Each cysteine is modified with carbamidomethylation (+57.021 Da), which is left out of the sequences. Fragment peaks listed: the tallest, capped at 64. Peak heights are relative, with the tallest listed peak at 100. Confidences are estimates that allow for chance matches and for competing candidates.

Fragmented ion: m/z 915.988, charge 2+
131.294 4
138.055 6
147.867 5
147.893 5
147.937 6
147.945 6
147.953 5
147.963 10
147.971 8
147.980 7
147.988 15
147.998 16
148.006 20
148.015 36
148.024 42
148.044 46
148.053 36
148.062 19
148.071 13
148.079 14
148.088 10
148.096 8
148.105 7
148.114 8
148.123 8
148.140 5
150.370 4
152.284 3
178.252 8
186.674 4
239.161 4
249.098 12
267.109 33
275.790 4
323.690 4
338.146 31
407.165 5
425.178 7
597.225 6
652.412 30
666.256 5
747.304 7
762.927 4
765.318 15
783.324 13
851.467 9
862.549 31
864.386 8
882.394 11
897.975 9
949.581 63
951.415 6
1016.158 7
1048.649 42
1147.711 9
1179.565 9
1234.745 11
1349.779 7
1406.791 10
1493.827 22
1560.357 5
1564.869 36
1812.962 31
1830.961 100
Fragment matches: 652.412 [y6] | 862.549 [y8 +PL] | 949.581 [y9 +S] | 1048.649 [y10 +V] | 1147.711 [y11 +V] | 1234.745 [y12 +S] | 1349.779 [y13 +D] | 1406.791 [y14 +G] | 1493.827 [y15 +S] | 1564.869 [y16 +A] | 851.467 [y17²⁺ +H] | 267.109 [b2 +EH] | 338.146 [b3 +A] | 425.178 [b4 +S] | 597.225 [b6 +GD] | 783.324 [b8 +SV] | 882.394 [b9 +V] | 1179.565 [b12 +SPL] | 249.098 [b2-H2O] | 407.165 [b4-H2O] | 765.318 [b8-H2O] | 864.386 [b9-H2O] | 951.415 [b10-H2O] | 1830.961 [precursor]
Proposed peptides:
#1 EHASGDSVVSPLPVTTVK(+8) (very strong)
Modifications: a heavy SILAC label on K18
Molecular formula: C73[13C]6H131N19[15N]2O28
Calculated mass: 1829.9614 Da
Explained intensity: 53%
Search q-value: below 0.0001
From protein: Inositol 1,4,5-triphosphate receptor associated 2 (IRAG2, Q12912)
Protein's organism: Homo sapiens

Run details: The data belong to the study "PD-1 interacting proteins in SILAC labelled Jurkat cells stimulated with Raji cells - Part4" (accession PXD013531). The sample analysed here came from Homo sapiens. Jurkat-PD-1-OST cells mixed with SILAC heavy (Lys8/Arg10) Raji cells plus SEE, lysed in n-dodecyl-β-maltoside, Strep-Tactin affinity purification, trypsin digestion; Orbitrap Fusion Lumos HCD data-dependent acquisition. The sample: strain: Jurkat T cells with heavy-labelled Raji B cells; material: PD-1-OST affinity-purified complexes from cell lysate; extract: Strep-Tactin affinity purification. Proteins were digested with trypsin. The measurements were made on Orbitrap Fusion Lumos. Where isotope peaks gave a fragment's charge, it was converted to its singly charged m/z.